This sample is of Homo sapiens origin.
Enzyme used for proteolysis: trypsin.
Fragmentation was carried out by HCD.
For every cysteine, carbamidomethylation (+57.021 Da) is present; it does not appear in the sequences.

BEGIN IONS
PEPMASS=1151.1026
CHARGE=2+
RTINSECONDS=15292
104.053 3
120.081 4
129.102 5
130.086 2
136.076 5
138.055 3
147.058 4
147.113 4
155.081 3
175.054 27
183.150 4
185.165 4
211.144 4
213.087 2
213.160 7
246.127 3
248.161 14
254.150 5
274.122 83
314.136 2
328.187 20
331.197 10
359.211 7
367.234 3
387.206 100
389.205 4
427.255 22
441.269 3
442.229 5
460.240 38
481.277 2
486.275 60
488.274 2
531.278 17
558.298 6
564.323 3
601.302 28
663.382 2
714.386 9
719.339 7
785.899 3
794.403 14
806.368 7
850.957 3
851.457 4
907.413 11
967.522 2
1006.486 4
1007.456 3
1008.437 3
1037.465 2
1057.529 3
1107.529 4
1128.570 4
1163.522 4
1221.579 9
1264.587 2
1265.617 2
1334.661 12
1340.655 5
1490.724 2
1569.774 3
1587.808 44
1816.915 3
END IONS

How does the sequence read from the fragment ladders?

For precursor m/z 1151.1026 and charge 2+: neutral mass 2300.191 Da.

The y series goes from the C-terminus, and its starting value is water plus a proton (19.018):
y1 147.113: +128.095 = K
y2 248.161: +101.048 = T
y4 460.240: +212.079 = a gap that could be D + P
y5 531.278: +71.038 = A
y7 719.339: +188.061 = a gap that could be G + M, or S + T
y8 806.368: +87.029 = S
y9 907.413: +101.045 = T
y10 1006.486: +99.073 = V
y11 1107.529: +101.043 = T
y12 1221.579: +114.050 = N
y13 1334.661: +113.082 = L/I
y(n) 1587.808: +253.147 = a gap that could be P + R
Going from the last y ion to the whole peptide (MH+): 713.39 = a gap (residues unknown)

b series read N-terminus first; origin at a proton (1.007):
b(n) 175.054: +174.047 = possibly S + S
b(n) 274.122: +99.068 = V
b(n) 387.206: +113.084 = L/I
b(n) 486.275: +99.069 = V
b(n) 601.302: +115.027 = D
b(n) 714.386: +113.084 = L/I
b(n) 967.522: +253.136 = a gap that could be P + R

From these steps alone: {174.047}VLVDL{253.136}LNTVTS{188.061}A{212.079}TK. L stands for leucine or isoleucine, which have the same mass.

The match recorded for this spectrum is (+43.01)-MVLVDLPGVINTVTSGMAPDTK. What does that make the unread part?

(+43.01)-M weighs 174.046, for the gap of 174.047.
PGV weighs 253.143, for the gap of 253.136.
GM weighs 188.062, for the gap of 188.061.
PD weighs 212.080, for the gap of 212.079.
Calculated mass 2300.176 Da; observed 2300.191 Da.

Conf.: almost certain
What each peak is: Imm-M 104.053, y1-H2O 129.102, y1-NH3 130.086, a1 147.058, y1 147.113, PG internal 155.081, b1 175.054, LP-CO internal 183.150, VL-CO internal 185.165, LP internal 211.144, PD internal 213.087, VL internal 213.160, a2 246.127, y2 248.161, PGV internal 254.150, b2 274.122, PDT internal 314.136, LVD internal 328.187, a3 359.211, LPGV internal 367.234, b3 387.206, TVTS internal 389.205, VLVD internal 427.255, LVDL internal 441.269, y4-H2O 442.229, y4 460.240, PGVIN internal 481.277, b4 486.275, y5 531.278, b5 601.302, b6 714.386, y7 719.339, y16-NH3++ 785.899, y16++ 794.403, y8 806.368, y9 907.413, b9 967.522, y10 1006.486, y11 1107.529, y12 1221.579, y13 1334.661, y16 1587.808